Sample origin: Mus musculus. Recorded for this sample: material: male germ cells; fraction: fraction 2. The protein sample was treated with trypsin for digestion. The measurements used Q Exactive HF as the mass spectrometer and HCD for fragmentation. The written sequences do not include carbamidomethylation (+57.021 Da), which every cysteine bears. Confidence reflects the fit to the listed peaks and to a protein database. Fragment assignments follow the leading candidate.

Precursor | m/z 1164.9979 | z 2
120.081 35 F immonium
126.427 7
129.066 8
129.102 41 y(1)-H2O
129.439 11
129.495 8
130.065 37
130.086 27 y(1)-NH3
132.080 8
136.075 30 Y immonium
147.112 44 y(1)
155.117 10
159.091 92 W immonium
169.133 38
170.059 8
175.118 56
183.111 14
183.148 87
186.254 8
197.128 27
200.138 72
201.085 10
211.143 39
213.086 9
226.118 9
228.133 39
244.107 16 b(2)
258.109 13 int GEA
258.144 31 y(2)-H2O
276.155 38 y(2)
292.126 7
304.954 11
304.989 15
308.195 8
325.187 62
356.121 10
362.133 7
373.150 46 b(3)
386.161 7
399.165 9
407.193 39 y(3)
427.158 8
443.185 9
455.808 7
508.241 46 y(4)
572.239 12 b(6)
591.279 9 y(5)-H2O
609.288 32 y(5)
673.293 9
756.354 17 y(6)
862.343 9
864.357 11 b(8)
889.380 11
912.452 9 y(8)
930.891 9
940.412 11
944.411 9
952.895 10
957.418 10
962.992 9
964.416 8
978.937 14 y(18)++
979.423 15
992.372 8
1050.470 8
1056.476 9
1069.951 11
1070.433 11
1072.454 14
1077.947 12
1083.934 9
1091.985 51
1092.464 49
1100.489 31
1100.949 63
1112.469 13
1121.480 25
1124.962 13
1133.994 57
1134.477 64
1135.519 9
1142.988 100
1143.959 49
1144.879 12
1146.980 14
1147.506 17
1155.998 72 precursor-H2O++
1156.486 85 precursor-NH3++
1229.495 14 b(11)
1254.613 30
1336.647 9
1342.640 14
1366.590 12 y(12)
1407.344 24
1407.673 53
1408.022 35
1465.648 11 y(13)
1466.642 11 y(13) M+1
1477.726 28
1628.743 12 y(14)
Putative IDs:
- WGEAGAEYVVESTGVFTTMEK + a calcium ion in place of two protons (+37.947 Da) (site open), probability 0.90